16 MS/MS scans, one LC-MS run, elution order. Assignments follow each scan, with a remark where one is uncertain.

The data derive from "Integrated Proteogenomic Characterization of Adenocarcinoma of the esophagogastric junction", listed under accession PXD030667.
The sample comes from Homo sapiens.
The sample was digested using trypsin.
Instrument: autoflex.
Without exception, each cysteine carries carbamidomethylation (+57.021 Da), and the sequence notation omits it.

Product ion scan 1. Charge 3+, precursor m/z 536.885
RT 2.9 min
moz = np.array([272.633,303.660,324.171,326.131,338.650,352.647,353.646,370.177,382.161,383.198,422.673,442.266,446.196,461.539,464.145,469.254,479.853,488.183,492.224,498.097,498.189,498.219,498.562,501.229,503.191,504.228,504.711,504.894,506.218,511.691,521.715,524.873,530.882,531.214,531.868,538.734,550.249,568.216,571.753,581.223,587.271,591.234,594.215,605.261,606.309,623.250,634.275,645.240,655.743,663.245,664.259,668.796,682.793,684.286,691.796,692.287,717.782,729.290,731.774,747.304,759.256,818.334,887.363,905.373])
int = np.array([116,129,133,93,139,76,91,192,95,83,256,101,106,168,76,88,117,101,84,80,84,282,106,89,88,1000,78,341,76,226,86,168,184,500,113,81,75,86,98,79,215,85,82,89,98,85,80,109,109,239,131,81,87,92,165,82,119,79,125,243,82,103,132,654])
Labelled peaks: 303.66 -> b_6-H3PO4++ | 352.65 -> b_6++ | 370.18 -> b_4-H3PO4 | 422.67 -> b_8-H2O++ | 469.25 -> b_5-H3PO4 | 503.19 -> b_9-NH3++ | 504.23 -> precursor-H3PO4+++ | 506.22 -> b_10-H3PO4++ | 511.69 -> b_9++ | 521.72 -> y_9++ | 530.88 -> precursor-H2O+++ | 531.21 -> precursor-NH3+++ | 587.27 -> y_5 | 606.31 -> b_6-H3PO4 | 634.28 -> y_12-H3PO4++ | 663.25 -> b_12++ | 682.79 -> b_13-H3PO4++ | 729.29 -> y_6-H2O | 731.77 -> b_13++ | 747.30 -> y_6 | 818.33 -> y_7 | 887.36 -> y_8-H2O | 905.37 -> y_8
Proposed peptide: SRGS(ph)VHSACSSEHK
Probability correct: 55%
Other contenders: S(ph)RGSVHSACSSEHK, 40%
Protein match: Trafficking protein particle complex subunit 10 (TRAPPC10, P48553)

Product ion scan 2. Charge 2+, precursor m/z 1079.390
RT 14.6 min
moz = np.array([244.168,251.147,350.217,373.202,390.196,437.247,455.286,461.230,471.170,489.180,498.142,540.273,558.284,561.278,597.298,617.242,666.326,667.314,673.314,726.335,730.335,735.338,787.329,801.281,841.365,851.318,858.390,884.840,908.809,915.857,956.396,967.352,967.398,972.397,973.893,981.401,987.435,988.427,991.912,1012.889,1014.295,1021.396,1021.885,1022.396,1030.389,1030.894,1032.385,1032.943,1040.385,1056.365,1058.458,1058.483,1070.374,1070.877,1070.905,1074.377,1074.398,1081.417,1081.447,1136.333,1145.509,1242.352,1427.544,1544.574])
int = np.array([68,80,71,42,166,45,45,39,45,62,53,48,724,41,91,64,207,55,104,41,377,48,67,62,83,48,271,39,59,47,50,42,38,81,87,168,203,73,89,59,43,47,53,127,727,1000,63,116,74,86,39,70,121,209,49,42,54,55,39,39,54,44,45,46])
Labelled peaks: 244.17 -> y_2 | 251.15 -> b_2 | 350.22 -> b_3 | 373.20 -> y_3 | 437.25 -> b_4 | 597.30 -> y_5 | 666.33 -> b_6 | 726.34 -> y_6 | 735.34 -> b_7-H3PO4 | 841.37 -> y_7 | 908.81 -> b_16-H3PO4++ | 956.40 -> y_8 | 1030.39 -> precursor-H3PO4++ | 1030.89 -> precursor-H3PO4++ iso1 | 1070.37 -> precursor-H2O++ | 1070.88 -> precursor-NH3++
Proposed peptide: HIVSNDS(ph)SDS(ph)DDESHEPK
Probability correct: 45%
Other contenders: HIVSNDS(ph)S(ph)DSDDESHEPK, 30%; HIVSNDSS(ph)DS(ph)DDESHEPK, 25%
Protein match: Cytosolic phospholipase A2 (PLA2G4A, P47712)

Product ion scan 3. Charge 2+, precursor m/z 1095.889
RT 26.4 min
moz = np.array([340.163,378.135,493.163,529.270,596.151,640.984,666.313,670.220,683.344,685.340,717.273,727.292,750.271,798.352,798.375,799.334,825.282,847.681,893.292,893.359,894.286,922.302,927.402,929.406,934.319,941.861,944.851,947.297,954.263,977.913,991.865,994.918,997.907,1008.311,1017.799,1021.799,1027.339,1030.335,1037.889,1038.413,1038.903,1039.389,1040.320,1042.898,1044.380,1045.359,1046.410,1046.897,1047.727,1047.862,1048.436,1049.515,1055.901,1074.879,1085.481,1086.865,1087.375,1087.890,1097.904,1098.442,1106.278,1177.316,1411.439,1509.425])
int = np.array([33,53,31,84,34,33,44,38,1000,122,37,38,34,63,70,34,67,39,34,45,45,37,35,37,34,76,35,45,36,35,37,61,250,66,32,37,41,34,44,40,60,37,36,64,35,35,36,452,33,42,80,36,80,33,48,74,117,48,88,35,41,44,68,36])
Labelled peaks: 378.14 -> b_3 | 493.16 -> b_4 | 529.27 -> y_5 | 596.15 -> PS(ph)DTD internal | 666.31 -> y_7-NH3 | 683.34 -> y_7 | 798.38 -> y_8 | 893.29 -> b_8-H3PO4 | 927.40 -> y_9 | 1008.31 -> b_9-H3PO4 | 1030.34 -> y_19-H2O++ | 1046.90 -> precursor-H3PO4++ | 1085.48 -> y_11 | 1086.87 -> precursor-H2O++ | 1087.38 -> precursor-NH3++ | 1106.28 -> b_9 | 1177.32 -> b_10
Proposed peptide: LPS(ph)DTDDS(ph)DASEDPGPGAER
Probability correct: 45%
Other contenders: LPSDT(ph)DDS(ph)DASEDPGPGAER, 35%; LPS(ph)DT(ph)DDSDASEDPGPGAER, 10%
Protein match: 18S rRNA aminocarboxypropyltransferase (TSR3, Q9UJK0)

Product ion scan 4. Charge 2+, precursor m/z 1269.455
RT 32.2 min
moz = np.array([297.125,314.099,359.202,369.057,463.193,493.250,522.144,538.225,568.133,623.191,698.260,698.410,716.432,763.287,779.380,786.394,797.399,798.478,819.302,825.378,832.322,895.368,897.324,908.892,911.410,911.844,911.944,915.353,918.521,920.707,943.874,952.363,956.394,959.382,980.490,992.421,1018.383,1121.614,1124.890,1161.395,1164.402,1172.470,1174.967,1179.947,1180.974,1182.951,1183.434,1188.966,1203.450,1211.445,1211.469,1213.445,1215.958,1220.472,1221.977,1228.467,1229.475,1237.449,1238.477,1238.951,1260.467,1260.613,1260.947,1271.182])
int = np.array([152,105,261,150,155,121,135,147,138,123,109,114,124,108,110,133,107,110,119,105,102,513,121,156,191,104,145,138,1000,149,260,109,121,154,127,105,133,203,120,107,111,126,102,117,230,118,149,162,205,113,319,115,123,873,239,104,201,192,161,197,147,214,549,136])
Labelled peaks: 359.20 -> y_3 | 797.40 -> y_8-H3PO4 | 895.37 -> y_8 | 1211.45 -> y_10-NH3 | 1220.47 -> precursor-H3PO4++ | 1228.47 -> y_10 | 1260.47 -> precursor-H2O++ | 1260.95 -> precursor-NH3++
Proposed peptide: ECSEFGHSDTCWM(ox)PGQSS(ph)PSR
Probability correct: 50%
Other contenders: ECSEFGHSDTCWM(ox)PGQS(ph)SPSR, 10%

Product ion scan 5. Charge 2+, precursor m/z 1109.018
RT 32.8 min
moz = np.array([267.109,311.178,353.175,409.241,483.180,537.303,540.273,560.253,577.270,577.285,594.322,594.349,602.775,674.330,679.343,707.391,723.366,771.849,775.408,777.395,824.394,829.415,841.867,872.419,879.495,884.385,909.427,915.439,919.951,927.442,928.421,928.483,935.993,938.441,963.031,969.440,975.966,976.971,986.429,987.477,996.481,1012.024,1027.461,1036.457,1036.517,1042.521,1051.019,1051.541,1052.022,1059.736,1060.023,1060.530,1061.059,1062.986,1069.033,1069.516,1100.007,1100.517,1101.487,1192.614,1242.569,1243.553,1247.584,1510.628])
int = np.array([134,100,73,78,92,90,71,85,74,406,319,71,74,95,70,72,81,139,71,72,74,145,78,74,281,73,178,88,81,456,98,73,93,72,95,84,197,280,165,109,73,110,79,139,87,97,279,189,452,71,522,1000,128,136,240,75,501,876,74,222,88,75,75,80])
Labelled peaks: 267.11 -> b_2 | 409.24 -> y_3 | 537.30 -> y_4 | 560.25 -> b_5-NH3 | 577.29 -> b_5 | 594.32 -> y_5 | 674.33 -> b_6 | 723.37 -> y_14-H3PO4++ | 879.50 -> y_8 | 927.44 -> y_17++ | 975.97 -> y_18++ | 986.43 -> b_18++ | 1027.46 -> b_19-NH3++ | 1060.02 -> precursor-H3PO4++ | 1060.53 -> precursor-H3PO4++ iso1 | 1100.01 -> precursor-H2O++ | 1100.52 -> precursor-NH3++ | 1192.61 -> y_11 | 1510.63 -> b_14
Proposed peptide: EHPGRPPSS(ph)PTDATIGQYVK
Probability correct: 60%
Other contenders: EHPGRPPS(ph)SPTDATIGQYVK, 35%
Protein match: KN motif and ankyrin repeat domain-containing protein 4 (KANK4, Q5T7N3)

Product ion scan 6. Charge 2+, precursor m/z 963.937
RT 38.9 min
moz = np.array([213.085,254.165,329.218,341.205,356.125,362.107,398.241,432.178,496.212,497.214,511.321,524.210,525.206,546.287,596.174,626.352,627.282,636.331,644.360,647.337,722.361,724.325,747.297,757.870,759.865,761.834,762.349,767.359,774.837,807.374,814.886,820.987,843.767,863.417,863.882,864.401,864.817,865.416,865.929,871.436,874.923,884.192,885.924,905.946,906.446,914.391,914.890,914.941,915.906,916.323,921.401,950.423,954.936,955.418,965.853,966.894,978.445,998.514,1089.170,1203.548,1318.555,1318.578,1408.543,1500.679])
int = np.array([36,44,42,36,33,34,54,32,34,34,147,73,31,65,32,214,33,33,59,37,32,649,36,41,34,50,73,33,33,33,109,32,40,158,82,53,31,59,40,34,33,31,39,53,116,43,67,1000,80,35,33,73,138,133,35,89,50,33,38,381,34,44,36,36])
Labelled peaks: 213.09 -> DP internal | 329.22 -> b_3 | 398.24 -> b_4-H3PO4 | 496.21 -> b_4 | 511.32 -> b_5-H3PO4 | 524.21 -> KS(ph)LD internal | 546.29 -> y_4 | 626.35 -> b_6-H3PO4 | 647.34 -> y_5 | 724.33 -> b_6 | 814.89 -> y_14-H3PO4++ | 863.42 -> y_7 | 863.88 -> y_14++ | 871.44 -> y_15-H3PO4++ | 914.94 -> precursor-H3PO4++ | 950.42 -> b_8 | 954.94 -> precursor-H2O++ | 955.42 -> precursor-NH3++ | 1203.55 -> y_10 | 1318.58 -> y_11 | 1500.68 -> y_13-H3PO4
Proposed peptide: SLKS(ph)LDPENSETELER
Probability correct: 99%
Other contenders: -
Share of listed intensity explained: 65%; Bonds covered: 9 of 15; Protein match: Shootin-1 (SHTN1, A0MZ66)

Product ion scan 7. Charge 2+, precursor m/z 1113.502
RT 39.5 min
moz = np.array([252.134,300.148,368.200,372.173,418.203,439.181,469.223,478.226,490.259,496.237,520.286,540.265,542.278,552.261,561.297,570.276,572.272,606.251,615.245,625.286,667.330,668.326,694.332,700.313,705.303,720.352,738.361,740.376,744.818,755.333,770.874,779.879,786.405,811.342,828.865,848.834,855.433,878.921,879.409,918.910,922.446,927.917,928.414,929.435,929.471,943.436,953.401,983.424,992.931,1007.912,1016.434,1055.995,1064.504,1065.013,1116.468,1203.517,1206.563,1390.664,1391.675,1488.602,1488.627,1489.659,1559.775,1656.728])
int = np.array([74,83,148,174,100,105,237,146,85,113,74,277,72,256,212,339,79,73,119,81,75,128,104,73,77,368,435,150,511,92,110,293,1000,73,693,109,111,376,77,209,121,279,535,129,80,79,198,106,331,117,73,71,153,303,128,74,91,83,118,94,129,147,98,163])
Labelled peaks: 372.17 -> b_3 | 439.18 -> STSY internal | 469.22 -> b_4 | 490.26 -> y_4 | 542.28 -> a_5 | 552.26 -> b_5-H2O | 561.30 -> y_5 | 570.28 -> b_5 | 667.33 -> b_6 | 720.35 -> b_7-H2O | 738.36 -> b_7 | 744.82 -> y_13++ | 779.88 -> y_15-H3PO4++ | 786.41 -> y_7 | 828.87 -> y_15++ | 855.43 -> y_8-H3PO4 | 878.92 -> y_17-H3PO4++ | 918.91 -> y_17-H2O++ | 922.45 -> b_9 | 927.92 -> y_17++ | 928.41 -> y_17++ iso1 | 943.44 -> y_18-H3PO4++ | 953.40 -> y_8 | 983.42 -> y_18-H2O++ | 1064.50 -> precursor-H3PO4++ | 1065.01 -> precursor-H3PO4++ iso1 | 1116.47 -> y_9 | 1203.52 -> y_10 | 1206.56 -> y_11-H3PO4 | 1390.66 -> y_13-H3PO4 | 1391.68 -> y_13-H3PO4 iso1 | 1488.63 -> y_13 | 1656.73 -> y_15
Proposed peptide: LEEPTPAPSTSYS(ph)PQADSLR
Probability correct: 99%
Other contenders: -
Share of listed intensity explained: 70%; Bonds covered: 12 of 19; Protein match: Tight junction protein 1 (TJP1, Q07157)

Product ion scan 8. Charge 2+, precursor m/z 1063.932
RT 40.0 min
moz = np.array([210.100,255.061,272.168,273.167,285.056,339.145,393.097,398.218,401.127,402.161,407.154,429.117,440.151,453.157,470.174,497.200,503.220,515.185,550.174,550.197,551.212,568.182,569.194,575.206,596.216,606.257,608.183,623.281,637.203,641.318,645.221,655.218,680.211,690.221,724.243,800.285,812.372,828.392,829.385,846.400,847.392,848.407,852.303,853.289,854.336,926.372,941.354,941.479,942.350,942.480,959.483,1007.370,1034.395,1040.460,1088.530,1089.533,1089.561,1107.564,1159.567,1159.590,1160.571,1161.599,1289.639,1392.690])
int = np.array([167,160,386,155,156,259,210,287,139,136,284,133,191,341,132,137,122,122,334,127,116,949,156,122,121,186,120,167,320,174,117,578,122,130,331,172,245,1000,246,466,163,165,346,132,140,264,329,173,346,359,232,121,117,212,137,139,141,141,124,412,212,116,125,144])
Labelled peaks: 272.17 -> y_2 | 398.22 -> y_4-H3PO4 | 453.16 -> b_4 | 550.17 -> b_5-H2O | 568.18 -> b_5 | 637.20 -> b_6-H2O | 655.22 -> b_6 | 724.24 -> b_7-H2O | 828.39 -> y_8-H3PO4 | 846.40 -> y_16-H3PO4++ | 852.30 -> b_8-H2O | 853.29 -> b_8-NH3 | 926.37 -> y_8 | 941.35 -> b_9 | 941.48 -> y_9-H3PO4 | 942.35 -> b_9 iso1 | 1088.53 -> y_10-H3PO4 | 1089.53 -> y_10-H3PO4 iso1 | 1159.59 -> y_11-H3PO4
Proposed peptide: (pyro)-QPEDDSSQAFISTQNGS(ph)PR
Probability correct: 98%
Other contenders: -
Share of listed intensity explained: 50%; Bonds covered: 6 of 18; Protein match: Membrane-associated guanylate kinase, WW and PDZ domain-containing protein 3 (MAGI3, Q5TCQ9)

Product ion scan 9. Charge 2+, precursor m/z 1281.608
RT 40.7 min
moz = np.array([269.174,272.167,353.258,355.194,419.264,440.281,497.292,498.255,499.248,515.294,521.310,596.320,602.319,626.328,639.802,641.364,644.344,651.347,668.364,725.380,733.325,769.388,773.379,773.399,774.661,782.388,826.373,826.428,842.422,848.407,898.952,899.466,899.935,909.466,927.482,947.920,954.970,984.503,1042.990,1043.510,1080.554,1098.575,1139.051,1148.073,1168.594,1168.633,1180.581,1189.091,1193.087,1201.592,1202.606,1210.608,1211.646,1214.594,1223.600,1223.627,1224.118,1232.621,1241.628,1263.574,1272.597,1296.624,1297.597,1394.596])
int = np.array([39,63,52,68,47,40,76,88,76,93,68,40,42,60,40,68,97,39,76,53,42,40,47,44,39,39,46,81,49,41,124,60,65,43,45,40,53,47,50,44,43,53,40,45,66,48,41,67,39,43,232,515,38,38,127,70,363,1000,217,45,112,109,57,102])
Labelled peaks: 272.17 -> y_2 | 355.19 -> GPLS internal | 497.29 -> y_4-H2O | 498.26 -> PLSAE internal | 521.31 -> b_6-H2O | 626.33 -> y_5-H2O | 644.34 -> y_5 | 668.36 -> b_7 | 725.38 -> b_8 | 733.33 -> y_13++ | 769.39 -> y_15-H3PO4++ | 773.40 -> y_6 | 826.43 -> b_9 | 842.42 -> y_7-H3PO4 | 898.95 -> y_18-H3PO4++ | 909.47 -> b_10-H2O | 927.48 -> b_10 | 947.92 -> y_18++ | 984.50 -> b_11 | 1139.05 -> y_22-H2O++ | 1168.63 -> b_13 | 1232.62 -> precursor-H3PO4++ | 1272.60 -> precursor-H2O++ | 1296.62 -> y_12-H3PO4 | 1394.60 -> y_12
Proposed peptide: LGPLSAEGTTGLAPAGQTS(ph)EESRPR
Probability correct: 55%
Other contenders: LGPLSAEGTTGLAPAGQT(ph)SEESRPR, 20%; LGPLSAEGTTGLAPAGQTSEES(ph)RPR, 15%

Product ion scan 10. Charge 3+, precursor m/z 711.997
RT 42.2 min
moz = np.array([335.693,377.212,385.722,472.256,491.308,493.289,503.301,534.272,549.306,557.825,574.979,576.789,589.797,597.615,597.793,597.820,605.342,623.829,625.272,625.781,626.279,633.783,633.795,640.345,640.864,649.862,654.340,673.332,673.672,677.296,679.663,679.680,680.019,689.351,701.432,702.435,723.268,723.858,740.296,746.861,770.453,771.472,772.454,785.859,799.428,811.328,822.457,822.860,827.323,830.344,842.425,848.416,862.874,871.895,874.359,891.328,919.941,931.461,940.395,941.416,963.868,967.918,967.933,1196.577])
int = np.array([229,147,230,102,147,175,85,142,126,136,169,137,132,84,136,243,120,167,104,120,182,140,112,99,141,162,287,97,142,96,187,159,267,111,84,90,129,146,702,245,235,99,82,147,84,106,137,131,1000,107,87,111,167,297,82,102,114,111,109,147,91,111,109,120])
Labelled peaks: 377.21 -> b_4-NH3 | 597.79 -> b_11++ | 605.34 -> b_12-H3PO4++ | 625.27 -> y_5 | 633.80 -> y_11++ | 654.34 -> b_12++ | 689.35 -> b_13-NH3++ | 701.43 -> b_7 | 723.27 -> y_6-NH3 | 740.30 -> y_6 | 746.86 -> b_14-NH3++ | 770.45 -> b_8-H3PO4 | 799.43 -> b_16-H3PO4++ | 827.32 -> y_7 | 842.43 -> y_8-H3PO4 | 848.42 -> b_16++ | 931.46 -> b_18-H3PO4++ | 940.40 -> y_8 | 967.93 -> y_17++
Proposed peptide: KAPPPPIS(ph)PTQLSDVSS(ph)PR
Probability correct: 75%
Other contenders: KAPPPPIS(ph)PTQLSDVS(ph)SPR, 20%
Protein match: Ankycorbin (RAI14, Q9P0K7)

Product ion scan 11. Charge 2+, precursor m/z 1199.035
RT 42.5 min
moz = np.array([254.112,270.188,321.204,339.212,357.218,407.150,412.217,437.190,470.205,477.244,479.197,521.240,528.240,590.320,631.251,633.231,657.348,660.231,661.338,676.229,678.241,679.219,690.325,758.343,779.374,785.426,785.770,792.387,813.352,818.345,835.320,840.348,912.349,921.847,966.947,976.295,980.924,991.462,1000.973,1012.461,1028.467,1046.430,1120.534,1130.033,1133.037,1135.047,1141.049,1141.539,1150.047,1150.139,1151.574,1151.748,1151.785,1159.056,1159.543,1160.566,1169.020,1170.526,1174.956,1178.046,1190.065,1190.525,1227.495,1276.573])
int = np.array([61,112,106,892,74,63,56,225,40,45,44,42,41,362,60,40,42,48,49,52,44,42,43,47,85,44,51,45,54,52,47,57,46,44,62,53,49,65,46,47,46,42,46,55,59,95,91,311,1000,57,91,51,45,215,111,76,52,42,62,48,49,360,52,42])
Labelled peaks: 270.19 -> b_2 | 339.21 -> b_3-H3PO4 | 437.19 -> b_3 | 477.24 -> y_4 | 590.32 -> y_5 | 792.39 -> y_7 | 1012.46 -> b_20-H3PO4++ | 1150.05 -> precursor-H3PO4++ | 1190.53 -> precursor-NH3++ | 1276.57 -> y_11
Proposed peptide: RLS(ph)PPSSSAASSYSFSDLNSTR
Probability correct: 85%
Other contenders: -
Share of listed intensity explained: 48%; Bonds covered: 6 of 21; Protein match: Emerin (EMD, P50402)

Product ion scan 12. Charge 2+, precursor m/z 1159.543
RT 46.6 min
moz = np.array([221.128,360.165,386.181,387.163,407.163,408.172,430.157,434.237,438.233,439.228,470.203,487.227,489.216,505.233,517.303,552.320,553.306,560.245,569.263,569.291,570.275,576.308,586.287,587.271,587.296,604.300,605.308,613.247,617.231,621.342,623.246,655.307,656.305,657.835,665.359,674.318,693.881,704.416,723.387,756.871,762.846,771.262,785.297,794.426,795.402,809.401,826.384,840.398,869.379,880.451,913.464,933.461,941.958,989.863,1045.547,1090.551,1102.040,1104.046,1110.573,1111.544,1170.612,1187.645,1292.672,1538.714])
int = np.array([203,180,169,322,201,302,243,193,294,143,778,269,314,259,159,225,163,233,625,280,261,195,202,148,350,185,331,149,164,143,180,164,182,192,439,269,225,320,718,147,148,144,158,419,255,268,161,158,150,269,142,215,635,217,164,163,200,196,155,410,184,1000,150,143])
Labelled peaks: 386.18 -> b_3-H2O | 387.16 -> b_3-NH3 | 438.23 -> y_3 | 487.23 -> b_4-H2O | 505.23 -> b_4 | 576.31 -> a_5 | 586.29 -> b_5-H2O | 604.30 -> b_5 | 665.36 -> y_5 | 674.32 -> b_6-NH3 | 880.45 -> y_8 | 1170.61 -> y_11-NH3 | 1187.65 -> y_11
Proposed peptide: QQFTVSSGES(ph)PPLSAGNIYQK
Probability correct: 75%
Other contenders: QQFTVSS(ph)GESPPLSAGNIYQK, 10%
Protein match: WD repeat-containing protein 81 (WDR81, Q562E7)

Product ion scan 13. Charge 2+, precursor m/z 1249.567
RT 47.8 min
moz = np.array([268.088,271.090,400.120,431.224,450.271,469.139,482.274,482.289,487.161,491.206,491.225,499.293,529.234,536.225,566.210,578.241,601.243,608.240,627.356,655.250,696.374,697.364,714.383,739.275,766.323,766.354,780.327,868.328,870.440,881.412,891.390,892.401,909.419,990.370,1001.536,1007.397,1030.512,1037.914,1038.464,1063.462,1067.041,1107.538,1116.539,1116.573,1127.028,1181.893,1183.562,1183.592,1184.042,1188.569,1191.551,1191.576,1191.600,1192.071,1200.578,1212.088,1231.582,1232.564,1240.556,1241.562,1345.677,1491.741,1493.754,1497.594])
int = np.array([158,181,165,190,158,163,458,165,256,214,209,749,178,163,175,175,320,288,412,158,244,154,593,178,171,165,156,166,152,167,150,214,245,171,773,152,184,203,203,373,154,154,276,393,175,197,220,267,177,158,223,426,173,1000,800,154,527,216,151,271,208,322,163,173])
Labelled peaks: 482.27 -> y_4-NH3 | 499.29 -> y_4 | 608.24 -> b_5-H3PO4 | 627.36 -> y_5 | 696.37 -> y_6-H2O | 697.36 -> y_6-NH3 | 714.38 -> y_6 | 909.42 -> b_8-H3PO4 | 990.37 -> b_8-NH3 | 1001.54 -> y_9 | 1007.40 -> b_8 | 1116.57 -> y_10 | 1200.58 -> precursor-H3PO4++ | 1231.58 -> y_11 | 1240.56 -> precursor-H2O++ | 1491.74 -> y_13 | 1497.59 -> b_12
Proposed peptide: KYSS(ph)CSTIFLDDSTVSQPNLR
Probability correct: 25%
Other contenders: KYS(ph)SCSTIFLDDSTVSQPNLR, 25%; KYSSCS(ph)TIFLDDSTVSQPNLR, 25%; KYSSCST(ph)IFLDDSTVSQPNLR, 5%
Protein match: Cyclin-Y-like protein 1 (CCNYL1, Q8N7R7)

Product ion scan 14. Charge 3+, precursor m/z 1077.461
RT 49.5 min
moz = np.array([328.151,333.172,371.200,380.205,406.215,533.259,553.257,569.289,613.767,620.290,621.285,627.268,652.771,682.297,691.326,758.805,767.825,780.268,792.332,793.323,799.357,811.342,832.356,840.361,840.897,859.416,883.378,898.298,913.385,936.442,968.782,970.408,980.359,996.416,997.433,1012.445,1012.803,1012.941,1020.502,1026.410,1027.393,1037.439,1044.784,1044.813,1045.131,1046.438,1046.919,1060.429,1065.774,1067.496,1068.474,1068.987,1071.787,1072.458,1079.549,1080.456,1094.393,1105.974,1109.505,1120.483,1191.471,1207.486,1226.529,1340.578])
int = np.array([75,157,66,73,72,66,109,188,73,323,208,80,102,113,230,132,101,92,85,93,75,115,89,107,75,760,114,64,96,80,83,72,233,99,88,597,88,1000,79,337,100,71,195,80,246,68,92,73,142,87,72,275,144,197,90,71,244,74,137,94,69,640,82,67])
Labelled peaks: 328.15 -> PTE internal | 333.17 -> y_3 | 533.26 -> y_5 | 553.26 -> b_6-H3PO4 | 569.29 -> PTELQ internal | 613.77 -> y_12++ | 620.29 -> y_6 | 682.30 -> b_7-H3PO4 | 691.33 -> y_7 | 792.33 -> y_15++ | 811.34 -> b_8-H3PO4 | 840.36 -> y_16-NH3++ | 859.42 -> y_9 | 913.39 -> y_17++ | 980.36 -> b_9 | 996.42 -> b_10-H3PO4 | 1012.45 -> y_19++ | 1012.94 -> y_19++ iso1 | 1026.41 -> y_10 | 1068.99 -> y_20++ | 1071.79 -> precursor-NH3+++ | 1094.39 -> b_10 | 1109.51 -> b_11-H3PO4 | 1207.49 -> b_11 | 1226.53 -> y_12 | 1340.58 -> y_13
Proposed peptide: VEGS(ph)PTEEANLPTELQDNSLS(ph)PAASEAGEK
Probability correct: 90%
Other contenders: VEGSPT(ph)EEANLPTELQDNSLS(ph)PAASEAGEK, 10%
Share of listed intensity explained: 63%; Bonds covered: 13 of 29; Protein match: Lipopolysaccharide-responsive and beige-like anchor protein (LRBA, P50851)

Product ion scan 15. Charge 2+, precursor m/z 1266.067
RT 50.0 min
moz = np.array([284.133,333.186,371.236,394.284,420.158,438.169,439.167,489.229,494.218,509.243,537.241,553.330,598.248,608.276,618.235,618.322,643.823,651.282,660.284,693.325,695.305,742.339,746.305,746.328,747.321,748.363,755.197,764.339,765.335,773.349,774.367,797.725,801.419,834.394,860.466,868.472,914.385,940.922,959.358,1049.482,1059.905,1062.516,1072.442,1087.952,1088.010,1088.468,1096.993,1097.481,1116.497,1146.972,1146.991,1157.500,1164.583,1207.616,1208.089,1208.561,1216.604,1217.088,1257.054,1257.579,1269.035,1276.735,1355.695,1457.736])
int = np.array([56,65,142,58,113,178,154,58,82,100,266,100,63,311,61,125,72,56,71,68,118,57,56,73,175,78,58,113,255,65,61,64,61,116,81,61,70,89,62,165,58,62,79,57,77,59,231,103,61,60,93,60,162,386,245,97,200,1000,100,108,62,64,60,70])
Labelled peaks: 371.24 -> y_3 | 553.33 -> b_5 | 914.39 -> y_8-H3PO4 | 940.92 -> y_16-H3PO4++ | 1072.44 -> b_18-NH3++ | 1087.95 -> y_18-H2O++ | 1217.09 -> precursor-H3PO4++ | 1257.05 -> precursor-H2O++ | 1257.58 -> precursor-NH3++
Proposed peptide: KLPVDSVFNKFEDEDS(ph)DDVPR
Probability correct: 50%
Other contenders: KLPVDS(ph)VFNKFEDEDSDDVPR, 10%

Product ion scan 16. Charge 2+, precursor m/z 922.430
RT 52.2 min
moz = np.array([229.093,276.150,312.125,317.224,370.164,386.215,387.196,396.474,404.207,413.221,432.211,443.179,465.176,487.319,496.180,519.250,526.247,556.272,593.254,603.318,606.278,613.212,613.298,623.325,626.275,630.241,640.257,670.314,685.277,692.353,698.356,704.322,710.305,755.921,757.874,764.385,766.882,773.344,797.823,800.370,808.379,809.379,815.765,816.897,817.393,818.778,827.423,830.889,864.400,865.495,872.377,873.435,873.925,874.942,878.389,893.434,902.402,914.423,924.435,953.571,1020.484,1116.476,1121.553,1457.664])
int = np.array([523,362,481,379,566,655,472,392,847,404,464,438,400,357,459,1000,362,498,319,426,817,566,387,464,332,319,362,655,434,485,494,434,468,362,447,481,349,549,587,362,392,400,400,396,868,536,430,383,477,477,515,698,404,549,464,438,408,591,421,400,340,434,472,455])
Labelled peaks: 276.15 -> y_2 | 404.21 -> y_3 | 816.90 -> y_14-H3PO4++ | 827.42 -> b_8-H3PO4 | 873.44 -> precursor-H3PO4++
Proposed peptide: LTNSQTS(ph)LCEILQEK
Probability correct: 35%
Other contenders: LTNS(ph)QTSLCEILQEK, 35%; LTNSQT(ph)SLCEILQEK, 10%; LT(ph)NSQTSLCEILQEK, 5%
Protein match: Adenylate cyclase type 9 (ADCY9, O60503)